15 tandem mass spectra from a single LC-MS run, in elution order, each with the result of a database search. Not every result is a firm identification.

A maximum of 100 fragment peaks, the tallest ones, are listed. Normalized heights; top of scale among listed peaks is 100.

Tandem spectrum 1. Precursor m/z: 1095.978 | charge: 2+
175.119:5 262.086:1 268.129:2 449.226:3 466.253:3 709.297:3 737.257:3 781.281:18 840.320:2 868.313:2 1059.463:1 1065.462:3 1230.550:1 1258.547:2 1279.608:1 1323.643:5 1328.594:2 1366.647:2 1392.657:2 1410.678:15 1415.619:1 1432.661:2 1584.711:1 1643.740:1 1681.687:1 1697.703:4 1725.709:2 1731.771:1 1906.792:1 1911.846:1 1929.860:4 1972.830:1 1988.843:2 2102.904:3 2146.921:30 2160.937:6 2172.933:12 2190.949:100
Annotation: y1 = 175.119, y4 = 466.253, y13 = 1323.643, y14 = 1410.678, y17 = 1731.771, y19 = 1929.860, b2 = 262.086, b7 = 781.281, b8 = 868.313, b17 = 1725.709, y4-17 = 449.226, y14-18 = 1392.657, y19-18 = 1911.846, a8 = 840.320, a17 = 1697.703, precursor = 2190.949
Call: TC[Carbamidomethyl]PTSPDSPPGGSPYTTPGHR, carrying a sodium ion in place of a proton (+21.982 Da) at an undetermined site [0.40]

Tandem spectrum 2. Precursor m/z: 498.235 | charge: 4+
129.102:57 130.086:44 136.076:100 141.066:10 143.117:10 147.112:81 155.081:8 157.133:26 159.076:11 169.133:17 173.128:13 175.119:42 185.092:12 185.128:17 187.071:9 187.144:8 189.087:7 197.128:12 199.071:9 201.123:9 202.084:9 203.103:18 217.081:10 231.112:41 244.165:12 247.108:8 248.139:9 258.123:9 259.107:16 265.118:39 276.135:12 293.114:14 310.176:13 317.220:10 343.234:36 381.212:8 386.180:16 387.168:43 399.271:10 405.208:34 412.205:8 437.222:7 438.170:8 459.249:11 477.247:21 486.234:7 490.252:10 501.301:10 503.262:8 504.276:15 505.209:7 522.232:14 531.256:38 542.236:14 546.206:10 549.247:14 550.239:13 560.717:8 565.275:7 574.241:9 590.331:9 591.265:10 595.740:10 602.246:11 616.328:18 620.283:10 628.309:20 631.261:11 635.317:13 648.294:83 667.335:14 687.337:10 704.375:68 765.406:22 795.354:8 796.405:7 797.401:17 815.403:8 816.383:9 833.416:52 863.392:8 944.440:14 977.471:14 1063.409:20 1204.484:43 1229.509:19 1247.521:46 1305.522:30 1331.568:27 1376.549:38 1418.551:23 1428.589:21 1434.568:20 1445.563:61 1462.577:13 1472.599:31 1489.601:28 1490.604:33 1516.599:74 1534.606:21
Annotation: y1 = 147.112, y3 = 343.234, y5 = 501.301, y6 = 616.328, y15(2+) = 795.354, b2 = 185.128, b11 = 1204.484, b14 = 1489.601, y1-18 = 129.102, y1-17 = 130.086, b14-17 = 1472.599, a2 = 157.133, b14+i = 1490.604
Call: IADTVDSHQAQAVDGTPVK plus a calcium ion in place of two protons (+37.947 Da), site not determined [0.40]

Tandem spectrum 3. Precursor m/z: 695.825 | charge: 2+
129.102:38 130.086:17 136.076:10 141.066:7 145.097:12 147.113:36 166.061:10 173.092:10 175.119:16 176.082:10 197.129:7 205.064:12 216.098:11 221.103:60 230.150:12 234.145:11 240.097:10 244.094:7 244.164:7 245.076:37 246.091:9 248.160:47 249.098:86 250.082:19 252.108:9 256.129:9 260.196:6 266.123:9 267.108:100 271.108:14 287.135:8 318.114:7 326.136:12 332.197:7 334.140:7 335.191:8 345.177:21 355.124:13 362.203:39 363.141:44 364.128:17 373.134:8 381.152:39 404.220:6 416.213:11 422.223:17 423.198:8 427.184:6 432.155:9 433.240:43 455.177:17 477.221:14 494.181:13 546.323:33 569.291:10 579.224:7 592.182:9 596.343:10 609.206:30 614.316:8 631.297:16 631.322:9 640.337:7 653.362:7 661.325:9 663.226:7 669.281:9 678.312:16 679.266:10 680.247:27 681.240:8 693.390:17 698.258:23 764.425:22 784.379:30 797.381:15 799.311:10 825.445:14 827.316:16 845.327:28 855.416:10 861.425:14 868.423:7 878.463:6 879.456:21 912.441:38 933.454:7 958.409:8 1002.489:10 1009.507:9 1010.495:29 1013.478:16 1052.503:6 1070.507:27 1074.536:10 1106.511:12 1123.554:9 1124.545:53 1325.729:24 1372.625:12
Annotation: y1 = 147.113, y2 = 248.160, y3 = 362.203, y4 = 433.240, y5 = 546.323, y6 = 693.390, y7 = 764.425, y8 = 879.456, y9 = 1010.495, y10 = 1124.545, y11(2+) = 631.297, b2 = 267.108, b3 = 381.152, b6 = 698.258, b7 = 845.327, b8 = 958.409, y1-18 = 129.102, y1-17 = 130.086, y2-18 = 230.150, y3-17 = 345.177, y4-17 = 416.213, b2-18 = 249.098, b3-18 = 363.141, b3-17 = 364.128, b4-18 = 494.181, b5-18 = 609.206, b6-18 = 680.247, b7-18 = 827.316, int(NT) = 216.098, int(NM) = 246.091, int(HN) = 252.108, int(ANT) = 287.135, int(MN[Deamidated]A) = 318.114, int(AFL) = 332.197, int(N[Deamidated]AF) = 334.140, int(NMN[Deamidated]A) = 432.155
Call: EHNMN[Deamidated]AFLANTK [0.99]
PTMs: deamidation on N5 | Matched intensity: 54% | Bonds covered: 11 of 11 | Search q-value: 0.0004 | Residues the ladder does not order: none

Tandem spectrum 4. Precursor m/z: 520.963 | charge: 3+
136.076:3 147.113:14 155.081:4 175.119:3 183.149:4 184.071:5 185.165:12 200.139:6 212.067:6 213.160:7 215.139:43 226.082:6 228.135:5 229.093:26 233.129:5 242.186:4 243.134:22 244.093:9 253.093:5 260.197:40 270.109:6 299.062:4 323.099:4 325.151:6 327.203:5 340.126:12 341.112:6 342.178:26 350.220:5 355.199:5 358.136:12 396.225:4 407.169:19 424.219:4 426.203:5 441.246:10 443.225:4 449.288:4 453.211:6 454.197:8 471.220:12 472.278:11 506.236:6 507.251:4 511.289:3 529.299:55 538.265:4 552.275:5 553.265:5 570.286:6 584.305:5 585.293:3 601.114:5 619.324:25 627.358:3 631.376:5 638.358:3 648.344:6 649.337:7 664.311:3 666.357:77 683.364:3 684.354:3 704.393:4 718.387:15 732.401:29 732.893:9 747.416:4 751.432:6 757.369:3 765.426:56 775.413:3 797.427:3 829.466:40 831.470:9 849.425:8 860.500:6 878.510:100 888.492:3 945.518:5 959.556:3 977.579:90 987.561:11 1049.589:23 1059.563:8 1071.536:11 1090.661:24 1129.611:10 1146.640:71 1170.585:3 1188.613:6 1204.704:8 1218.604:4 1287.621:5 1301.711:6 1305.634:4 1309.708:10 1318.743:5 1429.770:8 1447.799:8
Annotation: no assignments
Call: none found

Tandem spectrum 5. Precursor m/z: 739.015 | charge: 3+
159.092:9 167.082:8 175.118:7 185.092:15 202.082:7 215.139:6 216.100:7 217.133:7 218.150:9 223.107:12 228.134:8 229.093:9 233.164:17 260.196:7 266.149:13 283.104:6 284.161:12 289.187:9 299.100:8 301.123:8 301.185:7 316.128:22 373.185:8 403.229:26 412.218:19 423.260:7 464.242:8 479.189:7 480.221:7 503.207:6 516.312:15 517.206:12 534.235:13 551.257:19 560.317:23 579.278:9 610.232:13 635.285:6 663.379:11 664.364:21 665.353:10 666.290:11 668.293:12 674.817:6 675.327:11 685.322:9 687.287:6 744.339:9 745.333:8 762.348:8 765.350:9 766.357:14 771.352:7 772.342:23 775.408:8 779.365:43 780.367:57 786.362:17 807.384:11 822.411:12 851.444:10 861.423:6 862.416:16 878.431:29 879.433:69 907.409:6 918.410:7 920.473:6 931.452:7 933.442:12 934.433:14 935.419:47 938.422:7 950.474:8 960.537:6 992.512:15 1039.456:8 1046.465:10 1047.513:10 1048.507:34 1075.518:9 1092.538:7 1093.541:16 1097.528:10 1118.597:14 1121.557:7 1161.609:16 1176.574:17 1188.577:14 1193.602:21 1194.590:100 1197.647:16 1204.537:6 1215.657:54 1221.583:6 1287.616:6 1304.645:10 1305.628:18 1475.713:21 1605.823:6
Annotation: y2 = 260.196, y3 = 423.260, y4 = 560.317, y6 = 822.411, y7 = 950.474, y8 = 1097.528, y9 = 1194.590, y13 = 1605.823, b4 = 479.189, b5 = 610.232, y7-17 = 933.442, y10-17 = 1305.628, a2 = 223.107
Call: YSNNMPSVQPFQFN[Deamidated]HYIK [0.95]
PTMs: deamidation on N14 | Matched intensity: 16% | Bonds covered: 9 of 17 | Protein match: Hemocyanin/hexamerin middle domain-containing protein (g.21749, A0A1B6FNL6) | Residues the ladder does not order: Y1-N4, P6-Q9, F13-N14, I17-K18

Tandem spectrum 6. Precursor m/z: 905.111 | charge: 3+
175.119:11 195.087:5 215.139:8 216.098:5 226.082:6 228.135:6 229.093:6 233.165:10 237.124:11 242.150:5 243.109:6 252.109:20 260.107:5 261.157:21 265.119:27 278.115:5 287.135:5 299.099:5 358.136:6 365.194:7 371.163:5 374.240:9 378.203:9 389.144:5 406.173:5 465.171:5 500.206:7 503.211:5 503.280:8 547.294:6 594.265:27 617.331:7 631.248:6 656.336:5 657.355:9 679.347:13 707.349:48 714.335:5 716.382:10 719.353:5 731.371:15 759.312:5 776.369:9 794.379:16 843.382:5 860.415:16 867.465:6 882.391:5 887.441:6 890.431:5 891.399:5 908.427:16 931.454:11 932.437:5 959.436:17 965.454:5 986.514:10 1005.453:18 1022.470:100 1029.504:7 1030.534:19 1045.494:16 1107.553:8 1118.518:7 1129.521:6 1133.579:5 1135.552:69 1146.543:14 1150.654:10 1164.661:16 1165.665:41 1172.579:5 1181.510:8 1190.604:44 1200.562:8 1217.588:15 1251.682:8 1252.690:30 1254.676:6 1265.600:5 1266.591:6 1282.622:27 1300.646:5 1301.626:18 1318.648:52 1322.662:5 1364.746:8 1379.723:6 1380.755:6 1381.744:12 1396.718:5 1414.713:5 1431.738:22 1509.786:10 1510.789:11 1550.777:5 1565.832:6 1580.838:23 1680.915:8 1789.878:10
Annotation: y2 = 261.157, y3 = 374.240, y4 = 503.280, y5 = 617.331, y6 = 731.371, y7 = 860.415, y8 = 931.454, y9 = 1045.494, y10 = 1146.543, y11 = 1217.588, b2 = 252.109, b3 = 365.194, b5 = 594.265, b6 = 707.349, b7 = 794.379, b8 = 908.427, b9 = 1022.470, b10 = 1135.552, b11 = 1282.622, y6-17 = 714.335, y7-17 = 843.382, y10-17 = 1129.521, y11-17 = 1200.562, b7-18 = 776.369, b8-17 = 891.399, b9-17 = 1005.453, b10-17 = 1118.518, b11-17 = 1265.600, b14-17 = 1550.777, a10 = 1107.553, int(LT) = 215.139, int(TN) = 216.098, int(NI) = 228.135, int(NN) = 229.093, int(ATN) = 287.135, int(ENN) = 358.136
Call: GH[Carbamidomethyl]LDNISNNLFLTATNAENNELNK [0.35] or [Carbamidomethyl]-GHLDNISNNLFLTATNAENNELNK [0.35]
Localization is not certain.

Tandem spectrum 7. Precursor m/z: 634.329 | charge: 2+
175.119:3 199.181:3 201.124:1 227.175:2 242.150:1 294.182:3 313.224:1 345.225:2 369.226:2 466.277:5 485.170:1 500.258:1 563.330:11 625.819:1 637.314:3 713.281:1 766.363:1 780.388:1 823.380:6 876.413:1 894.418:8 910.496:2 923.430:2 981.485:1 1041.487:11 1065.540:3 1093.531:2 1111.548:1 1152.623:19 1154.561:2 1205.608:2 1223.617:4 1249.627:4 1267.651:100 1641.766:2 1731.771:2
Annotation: y1 = 175.119, y3 = 345.225, y8 = 910.496, y10 = 1152.623, b8 = 923.430, b10 = 1093.531, y7-17 = 780.388, a2 = 201.124, a10 = 1065.540, precursor-17(2+) = 625.819, precursor = 1267.651
Call: DLEITSIEGLR and a sodium ion in place of a proton (+21.982 Da), position not fixed by the fragments [0.40]

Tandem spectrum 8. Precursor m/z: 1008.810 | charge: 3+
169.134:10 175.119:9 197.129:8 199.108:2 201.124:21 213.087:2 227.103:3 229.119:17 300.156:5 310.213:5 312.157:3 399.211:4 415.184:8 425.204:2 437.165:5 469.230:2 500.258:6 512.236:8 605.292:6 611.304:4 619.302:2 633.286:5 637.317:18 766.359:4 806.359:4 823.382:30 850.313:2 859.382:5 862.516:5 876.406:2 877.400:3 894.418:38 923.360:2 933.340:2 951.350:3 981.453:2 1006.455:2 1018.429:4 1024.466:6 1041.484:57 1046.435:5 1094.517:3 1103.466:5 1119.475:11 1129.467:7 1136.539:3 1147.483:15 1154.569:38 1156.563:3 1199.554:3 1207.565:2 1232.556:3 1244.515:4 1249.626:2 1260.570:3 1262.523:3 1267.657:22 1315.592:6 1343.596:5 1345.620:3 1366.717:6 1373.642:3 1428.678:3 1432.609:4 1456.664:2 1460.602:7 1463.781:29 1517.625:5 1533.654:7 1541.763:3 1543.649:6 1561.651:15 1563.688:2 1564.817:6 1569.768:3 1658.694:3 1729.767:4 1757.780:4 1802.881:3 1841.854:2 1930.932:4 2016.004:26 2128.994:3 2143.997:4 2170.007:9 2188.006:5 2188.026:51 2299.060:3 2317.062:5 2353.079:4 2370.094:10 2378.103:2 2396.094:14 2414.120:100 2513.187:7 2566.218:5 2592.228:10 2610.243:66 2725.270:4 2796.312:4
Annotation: no assignments
Call: no confident match

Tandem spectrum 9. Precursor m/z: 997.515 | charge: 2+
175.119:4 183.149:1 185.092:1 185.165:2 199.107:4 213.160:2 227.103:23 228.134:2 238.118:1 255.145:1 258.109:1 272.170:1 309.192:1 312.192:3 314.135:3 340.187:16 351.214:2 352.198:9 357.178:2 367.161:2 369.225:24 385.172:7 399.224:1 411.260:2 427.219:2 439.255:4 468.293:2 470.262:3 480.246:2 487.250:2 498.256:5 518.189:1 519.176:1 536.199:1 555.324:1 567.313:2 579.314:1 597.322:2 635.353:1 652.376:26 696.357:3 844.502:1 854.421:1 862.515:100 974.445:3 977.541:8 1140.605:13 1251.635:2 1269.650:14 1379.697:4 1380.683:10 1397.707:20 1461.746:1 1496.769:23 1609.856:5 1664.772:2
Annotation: no assignments
Call: none found

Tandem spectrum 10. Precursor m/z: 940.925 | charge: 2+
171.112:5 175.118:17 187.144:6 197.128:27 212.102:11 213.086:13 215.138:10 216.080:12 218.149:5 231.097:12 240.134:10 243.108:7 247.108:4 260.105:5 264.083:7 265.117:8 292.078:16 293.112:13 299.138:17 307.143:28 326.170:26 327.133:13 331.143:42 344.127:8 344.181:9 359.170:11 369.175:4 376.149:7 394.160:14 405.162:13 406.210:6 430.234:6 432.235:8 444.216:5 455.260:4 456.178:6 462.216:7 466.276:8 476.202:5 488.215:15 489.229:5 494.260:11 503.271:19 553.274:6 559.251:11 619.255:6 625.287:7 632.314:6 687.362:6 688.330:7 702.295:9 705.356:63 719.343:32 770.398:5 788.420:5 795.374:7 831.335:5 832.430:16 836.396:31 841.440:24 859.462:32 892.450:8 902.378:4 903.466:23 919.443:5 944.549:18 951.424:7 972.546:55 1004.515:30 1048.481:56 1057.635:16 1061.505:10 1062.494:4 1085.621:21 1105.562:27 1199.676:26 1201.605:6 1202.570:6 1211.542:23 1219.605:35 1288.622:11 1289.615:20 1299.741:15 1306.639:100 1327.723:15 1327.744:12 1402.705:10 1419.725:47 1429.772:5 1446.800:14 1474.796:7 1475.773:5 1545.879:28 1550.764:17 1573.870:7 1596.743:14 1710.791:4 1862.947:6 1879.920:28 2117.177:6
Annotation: no assignments
Call: not identified

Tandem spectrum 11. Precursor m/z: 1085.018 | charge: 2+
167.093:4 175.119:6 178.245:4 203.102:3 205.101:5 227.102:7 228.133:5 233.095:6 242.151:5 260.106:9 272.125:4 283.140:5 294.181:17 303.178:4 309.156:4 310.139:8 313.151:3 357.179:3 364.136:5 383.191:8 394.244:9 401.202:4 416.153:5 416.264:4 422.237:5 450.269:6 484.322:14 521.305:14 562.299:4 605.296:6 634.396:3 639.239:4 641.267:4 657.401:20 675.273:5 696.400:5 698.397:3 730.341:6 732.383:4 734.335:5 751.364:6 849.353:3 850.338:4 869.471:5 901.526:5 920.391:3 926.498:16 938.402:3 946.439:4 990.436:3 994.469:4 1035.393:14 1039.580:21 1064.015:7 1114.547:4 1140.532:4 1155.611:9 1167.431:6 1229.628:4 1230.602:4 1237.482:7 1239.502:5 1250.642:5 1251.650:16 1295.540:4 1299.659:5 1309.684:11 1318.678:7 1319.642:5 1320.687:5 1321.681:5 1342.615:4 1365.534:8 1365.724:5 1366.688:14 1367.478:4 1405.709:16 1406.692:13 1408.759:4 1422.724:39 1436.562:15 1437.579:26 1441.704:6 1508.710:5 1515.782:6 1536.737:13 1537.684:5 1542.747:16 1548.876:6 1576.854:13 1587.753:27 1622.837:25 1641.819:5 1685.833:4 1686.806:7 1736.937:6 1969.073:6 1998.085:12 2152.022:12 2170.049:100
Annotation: y2 = 294.181, y4 = 450.269, y5 = 521.305, y6 = 634.396, y14 = 1320.687, b2 = 233.095, b3 = 364.136, b6 = 849.353, b7 = 920.391, b8 = 1035.393, b10 = 1237.482, b12 = 1365.534, b13 = 1436.562, b11-17(2+) = 639.239, a2 = 205.101, y14+i = 1321.681
Call: TMMYQH[Carbamidomethyl]ADMAGAAVIAGVFK [0.40]

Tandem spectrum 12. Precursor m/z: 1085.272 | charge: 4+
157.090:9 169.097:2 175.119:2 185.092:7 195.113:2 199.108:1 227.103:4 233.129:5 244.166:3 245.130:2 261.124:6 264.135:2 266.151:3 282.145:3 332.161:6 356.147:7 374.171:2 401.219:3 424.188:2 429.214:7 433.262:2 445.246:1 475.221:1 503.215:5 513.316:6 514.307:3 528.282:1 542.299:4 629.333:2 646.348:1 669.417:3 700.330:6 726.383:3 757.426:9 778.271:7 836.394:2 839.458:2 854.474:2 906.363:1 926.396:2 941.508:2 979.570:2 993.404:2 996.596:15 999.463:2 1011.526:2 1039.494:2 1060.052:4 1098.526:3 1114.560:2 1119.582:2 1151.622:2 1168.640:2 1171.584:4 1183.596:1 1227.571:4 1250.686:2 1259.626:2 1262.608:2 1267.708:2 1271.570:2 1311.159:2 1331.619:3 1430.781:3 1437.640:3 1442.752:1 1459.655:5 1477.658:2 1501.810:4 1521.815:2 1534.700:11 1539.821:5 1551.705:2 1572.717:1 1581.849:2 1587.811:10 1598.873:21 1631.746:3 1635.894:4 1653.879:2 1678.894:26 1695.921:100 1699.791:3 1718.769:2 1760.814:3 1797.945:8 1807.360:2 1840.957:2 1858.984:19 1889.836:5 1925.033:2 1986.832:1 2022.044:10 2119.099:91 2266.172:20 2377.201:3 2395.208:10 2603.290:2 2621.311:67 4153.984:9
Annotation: y1 = 175.119, y5 = 513.316, y6 = 669.417, y9 = 996.596, y11 = 1168.640, y12 = 1267.708, y13 = 1430.781, y14 = 1501.810, y15 = 1598.873, y16 = 1695.921, b2 = 185.092, b3 = 282.145, b7 = 726.383, b9 = 941.508, b15 = 1718.769, y9-17 = 979.570, y11-17 = 1151.622, y12-17 = 1250.686, y15-17 = 1581.849, y16-17 = 1678.894, y16-18(2+) = 839.458, b3-18 = 264.135, int(PPA) = 266.151, int(PAY) = 332.161, int(PEE) = 356.147, int(PFE) = 374.171, int(PPAY) = 429.214, int(PAYI) = 445.246, int(PFEE) = 503.215, int(PPAYV) = 528.282, int(PPAYI) = 542.299, int(PPAYIS) = 629.333, int(PFEEC[Carbamidomethyl]D) = 778.271
Call: SPPPAYISKPFEEC[Carbamidomethyl]DPEEFPYC[Carbamidomethyl]PPAYVGDVVERPGIAR picked at isotope +2 [0.90]
PTMs: carbamidomethylation on C14 and carbamidomethylation on C22 | Matched intensity: 38% | Bonds covered: 15 of 37 | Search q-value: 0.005 | Residues the ladder does not order: S1-P2, P4-I7, S8-K9, P10-D15, P16-C22, G28-D29, V30-E32, P34-A37

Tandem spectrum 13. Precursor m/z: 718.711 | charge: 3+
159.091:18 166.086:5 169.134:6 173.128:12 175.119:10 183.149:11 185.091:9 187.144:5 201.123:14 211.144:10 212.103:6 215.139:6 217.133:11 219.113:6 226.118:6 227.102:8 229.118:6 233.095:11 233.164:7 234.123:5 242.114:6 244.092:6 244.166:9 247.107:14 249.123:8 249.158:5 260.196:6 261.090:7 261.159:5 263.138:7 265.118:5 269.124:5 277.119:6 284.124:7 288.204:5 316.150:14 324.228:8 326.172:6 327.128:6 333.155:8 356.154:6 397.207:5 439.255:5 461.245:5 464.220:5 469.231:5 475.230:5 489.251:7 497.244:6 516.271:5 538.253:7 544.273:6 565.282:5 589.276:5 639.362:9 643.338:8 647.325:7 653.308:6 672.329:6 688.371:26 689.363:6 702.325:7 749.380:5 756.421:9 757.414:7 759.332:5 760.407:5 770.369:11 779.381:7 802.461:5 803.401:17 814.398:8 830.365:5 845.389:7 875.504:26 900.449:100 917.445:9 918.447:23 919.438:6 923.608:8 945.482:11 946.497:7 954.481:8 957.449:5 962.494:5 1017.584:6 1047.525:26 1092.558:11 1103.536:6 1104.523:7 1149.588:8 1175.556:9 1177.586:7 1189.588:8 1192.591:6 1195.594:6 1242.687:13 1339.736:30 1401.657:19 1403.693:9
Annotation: y1 = 175.119, y4 = 461.245, y6 = 688.371, y7 = 803.401, y8 = 900.449, y9 = 1047.525, y12(2+) = 653.308, b2 = 201.123, b3 = 316.150, b6 = 639.362, y14-18(2+) = 749.380, a2 = 173.128, int(PGN) = 269.124, int(LPL) = 324.228, int(DLP) = 326.172, int(PN[Deamidated]N) = 327.128, int(PGNS) = 356.154, int(IDLP) = 439.255
Call: SIDLPLLPGNSFPN[Deamidated]NIGQTR [0.90] or SIDLPLLPGNSFPNN[Deamidated]IGQTR [0.05]
Localization is not certain.
PTMs: deamidation on N14 | Matched intensity: 30% | Bonds covered: 10 of 19 | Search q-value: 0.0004 | Residues the ladder does not order: S1-I2, L4-L6, L7-P8, G9-S11, N15-I16, G17-T19

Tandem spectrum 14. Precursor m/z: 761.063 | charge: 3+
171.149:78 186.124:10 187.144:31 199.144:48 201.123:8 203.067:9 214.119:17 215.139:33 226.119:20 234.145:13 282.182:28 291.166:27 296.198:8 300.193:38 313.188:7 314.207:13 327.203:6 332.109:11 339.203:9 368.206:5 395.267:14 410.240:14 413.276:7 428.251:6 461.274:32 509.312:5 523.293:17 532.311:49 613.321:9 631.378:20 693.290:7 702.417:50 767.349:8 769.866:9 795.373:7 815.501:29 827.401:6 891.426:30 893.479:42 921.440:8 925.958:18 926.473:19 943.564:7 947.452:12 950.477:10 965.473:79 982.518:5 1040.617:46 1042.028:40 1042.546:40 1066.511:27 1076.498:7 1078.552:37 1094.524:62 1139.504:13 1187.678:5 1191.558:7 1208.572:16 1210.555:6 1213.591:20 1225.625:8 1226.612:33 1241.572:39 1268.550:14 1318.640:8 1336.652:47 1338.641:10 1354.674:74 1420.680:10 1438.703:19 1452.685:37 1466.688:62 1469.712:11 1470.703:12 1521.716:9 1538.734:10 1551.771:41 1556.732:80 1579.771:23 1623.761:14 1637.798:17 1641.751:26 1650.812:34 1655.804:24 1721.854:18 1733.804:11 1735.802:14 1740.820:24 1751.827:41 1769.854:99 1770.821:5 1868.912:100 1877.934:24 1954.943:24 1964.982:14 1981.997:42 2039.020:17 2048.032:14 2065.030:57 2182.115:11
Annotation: y2 = 234.145, y3 = 291.166, y5 = 461.274, y6 = 532.311, y7 = 631.378, y8 = 702.417, y9 = 815.501, y10 = 943.564, y11 = 1040.617, y12 = 1187.678, y13 = 1354.674, y14 = 1469.712, y15 = 1556.732, y16 = 1655.804, y17 = 1769.854, y18 = 1868.912, y19 = 1981.997, y20(2+) = 1042.028, y21 = 2182.115, b2 = 199.144, b3 = 300.193, b4 = 413.276, b11 = 1241.572, b12 = 1338.641, b13 = 1466.688, b14 = 1579.771, b15 = 1650.812, b18 = 1877.934, b20 = 2048.032, y13-18 = 1336.652, y14-17 = 1452.685, y15-18 = 1538.734, y15-18(2+) = 769.866, y16-18 = 1637.798, y17-18 = 1751.827, y18-18(2+) = 925.958, y19-17 = 1964.982, y20-18 = 2065.030, b3-18 = 282.182, b4-18 = 395.267, b10-18 = 1076.498, a2 = 171.149, a14 = 1551.771, int(VN-28) = 186.124, int(TL-28) = 187.144, int(VT) = 201.123, int(SD) = 203.067, int(VN) = 214.119, int(TL) = 215.139, int(PQ) = 226.119, int(VTL-18) = 296.198, int(VNV) = 313.188, int(VTL) = 314.207, int(LVN) = 327.203, int(PQI) = 339.203, int(PQIA) = 410.240, int(TLVN) = 428.251, int(PQIAV) = 509.312, y14+i = 1470.703
Call: VVTLVNVSDEFPQIAVAGLGSK, carrying a calcium ion in place of two protons (+37.947 Da) at an undetermined site [0.90]
Protein match: Cytosol aminopeptidase (g.23098, A0A1B6G7K8)

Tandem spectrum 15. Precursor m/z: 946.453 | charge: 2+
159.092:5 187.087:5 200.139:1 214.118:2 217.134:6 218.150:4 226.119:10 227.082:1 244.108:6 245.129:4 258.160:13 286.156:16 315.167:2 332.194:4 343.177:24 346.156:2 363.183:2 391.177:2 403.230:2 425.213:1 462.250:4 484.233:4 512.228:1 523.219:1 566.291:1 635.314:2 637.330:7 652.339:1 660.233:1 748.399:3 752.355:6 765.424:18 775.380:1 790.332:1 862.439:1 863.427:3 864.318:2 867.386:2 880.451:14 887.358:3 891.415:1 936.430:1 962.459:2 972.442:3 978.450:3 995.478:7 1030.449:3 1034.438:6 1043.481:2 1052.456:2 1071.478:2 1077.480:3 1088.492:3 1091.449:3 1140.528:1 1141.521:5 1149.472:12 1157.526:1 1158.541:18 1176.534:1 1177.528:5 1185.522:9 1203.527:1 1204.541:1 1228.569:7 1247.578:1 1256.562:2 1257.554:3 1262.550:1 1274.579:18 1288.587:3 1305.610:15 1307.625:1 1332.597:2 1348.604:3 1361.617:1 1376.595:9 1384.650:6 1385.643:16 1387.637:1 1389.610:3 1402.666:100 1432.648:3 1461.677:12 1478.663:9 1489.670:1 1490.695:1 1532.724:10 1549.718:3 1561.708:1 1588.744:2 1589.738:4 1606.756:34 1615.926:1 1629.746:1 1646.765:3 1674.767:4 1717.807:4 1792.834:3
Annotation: y2 = 218.150, y3 = 332.194, y4 = 403.230, y8 = 880.451, y9 = 995.478, y10 = 1158.541, y11 = 1305.610, y12 = 1402.666, y13 = 1549.718, y14 = 1606.756, y15 = 1792.834, b2 = 286.156, b3 = 343.177, b9 = 1149.472, b10 = 1262.550, b11 = 1376.595, b12 = 1489.670, b14 = 1674.767, y2-18 = 200.139, y3-17 = 315.167, y8-18 = 862.439, y8-17 = 863.427, y9-17 = 978.450, y10-18 = 1140.528, y10-17 = 1141.521, y11-17 = 1288.587, y12-18 = 1384.650, y12-17 = 1385.643, y14-18 = 1588.744, y14-17 = 1589.738, a2 = 258.160, a11 = 1348.604, a12 = 1461.677, a14 = 1646.765, int(FP-28) = 217.134, int(WG) = 244.108, int(FP) = 245.129, int(WGF) = 391.177, int(PFYD) = 523.219, int(PFYDD[Cation:Na]) = 660.233, imm. W = 159.092
Call: VWGFPFYDDINLANAK plus a sodium ion in place of a proton (+21.982 Da), site not determined [0.90]
Protein match: Cytosol aminopeptidase domain-containing protein (g.27273, A0A1B6GLC1)

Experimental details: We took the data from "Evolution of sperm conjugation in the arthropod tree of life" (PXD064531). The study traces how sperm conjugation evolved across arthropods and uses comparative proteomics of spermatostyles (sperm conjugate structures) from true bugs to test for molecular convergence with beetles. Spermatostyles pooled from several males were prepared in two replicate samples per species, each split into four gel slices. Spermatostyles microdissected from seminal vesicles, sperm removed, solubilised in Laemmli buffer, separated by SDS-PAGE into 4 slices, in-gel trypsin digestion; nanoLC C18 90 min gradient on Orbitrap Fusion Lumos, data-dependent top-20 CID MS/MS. Sample details: organism: Cuerna striata; material: spermatostyles (pooled from several males); extract: SDS-PAGE gel slice, in-gel tryptic digest; fraction: gel slice 2. The proteins underwent trypsin digestion. Spectrometer: Orbitrap Fusion Lumos.